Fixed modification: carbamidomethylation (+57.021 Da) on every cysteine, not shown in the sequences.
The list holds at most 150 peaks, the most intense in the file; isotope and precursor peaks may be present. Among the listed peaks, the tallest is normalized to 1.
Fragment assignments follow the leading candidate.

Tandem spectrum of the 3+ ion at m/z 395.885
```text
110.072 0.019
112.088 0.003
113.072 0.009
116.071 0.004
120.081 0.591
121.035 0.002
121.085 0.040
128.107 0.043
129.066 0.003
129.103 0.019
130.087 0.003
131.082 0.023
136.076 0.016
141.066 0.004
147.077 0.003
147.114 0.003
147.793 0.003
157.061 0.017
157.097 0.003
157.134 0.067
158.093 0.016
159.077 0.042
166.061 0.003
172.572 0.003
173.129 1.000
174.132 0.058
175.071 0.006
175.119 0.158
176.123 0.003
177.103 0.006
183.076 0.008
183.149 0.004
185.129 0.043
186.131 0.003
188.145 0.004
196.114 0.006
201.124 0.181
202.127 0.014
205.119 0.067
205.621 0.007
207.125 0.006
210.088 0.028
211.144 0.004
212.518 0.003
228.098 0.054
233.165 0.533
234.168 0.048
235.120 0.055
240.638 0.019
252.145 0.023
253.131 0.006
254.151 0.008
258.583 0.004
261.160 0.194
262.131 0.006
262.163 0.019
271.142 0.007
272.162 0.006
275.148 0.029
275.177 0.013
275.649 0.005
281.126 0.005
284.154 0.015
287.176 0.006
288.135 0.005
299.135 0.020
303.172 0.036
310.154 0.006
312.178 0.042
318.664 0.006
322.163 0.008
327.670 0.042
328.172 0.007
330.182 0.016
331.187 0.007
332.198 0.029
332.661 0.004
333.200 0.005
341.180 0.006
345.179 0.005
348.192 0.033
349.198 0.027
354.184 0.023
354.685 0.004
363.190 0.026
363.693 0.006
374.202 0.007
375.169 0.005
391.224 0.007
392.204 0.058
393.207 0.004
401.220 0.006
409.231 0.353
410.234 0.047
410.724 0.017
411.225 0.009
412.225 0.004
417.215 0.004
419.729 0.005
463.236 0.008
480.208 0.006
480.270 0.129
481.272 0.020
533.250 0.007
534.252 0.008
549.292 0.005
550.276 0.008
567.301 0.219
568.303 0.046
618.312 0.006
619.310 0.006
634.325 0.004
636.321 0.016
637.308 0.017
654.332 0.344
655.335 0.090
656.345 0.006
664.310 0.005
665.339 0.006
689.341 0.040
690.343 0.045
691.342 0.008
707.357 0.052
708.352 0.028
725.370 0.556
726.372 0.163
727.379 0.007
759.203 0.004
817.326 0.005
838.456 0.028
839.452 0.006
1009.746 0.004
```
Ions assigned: 175.119: y1 | 312.178: y2 | 409.231: y3 | 205.119: y3++ | 480.270: y4 | 240.638: y4++ | 567.301: y5 | 284.154: y5++ | 654.332: y6 | 327.670: y6++ | 725.370: y7 | 363.190: y7++ | 838.456: y8 | 419.729: y8++ | 201.124: b2 | 348.192: b3 | 158.093: y1-NH3 | 391.224: y3-H2O | 392.204: y3-NH3 | 549.292: y5-H2O | 550.276: y5-NH3 | 275.148: y5-H2O++ | 636.321: y6-H2O | 637.308: y6-NH3 | 318.664: y6-H2O++ | 707.357: y7-H2O | 354.184: y7-H2O++ | 410.724: y8-H2O++ | 330.182: b3-H2O | 173.129: a2 | 131.082: internal AS-CO | 141.066: internal AS-H2O | 147.077: internal SS-CO | 157.061: internal SS-H2O | 157.134: internal LA-CO | 159.077: internal AS | 175.071: internal SS | 185.129: internal LA | 207.125: internal PH-CO | 233.165: internal LF-CO | 235.120: internal PH | 254.151: internal LAS-H2O | 261.160: internal LF | 272.162: internal LAS | 332.198: internal FLA | 110.072: imm(H) | 112.088: imm(R-NH3) | 120.081: imm(F) | 121.085: imm(F) isotope | 174.132: a2 isotope | 176.123: y1 isotope | 186.131: internal LA isotope | 202.127: b2 isotope | 205.621: y3++ isotope | 234.168: internal LF-CO isotope | 262.163: internal LF isotope | 275.649: y5-H2O++ isotope | 328.172: y6++ isotope | 331.187: b3-H2O isotope | 333.200: internal FLA isotope | 354.685: y7-H2O++ isotope | 363.693: y7++ isotope | 393.207: y3-NH3 isotope | 410.234: y3 isotope | 411.225: y8-H2O++ isotope | 481.272: y4 isotope | 568.303: y5 isotope | 655.335: y6 isotope | 726.372: y7 isotope | 727.379: y7 2nd isotope | 839.452: y8 isotope
Top hit: SLFLASSAPHR
Match confidence: 99%
Mods: none; Molecular formula: C53H84N16O15; Calculated monoisotopic mass: 1184.6302 Da; From protein: Fc receptor-like protein 5 (FCRL5, Q96RD9); Order not shown by the fragments: S1-L2

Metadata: This one is from Homo sapiens. Ions fragmented via HCD.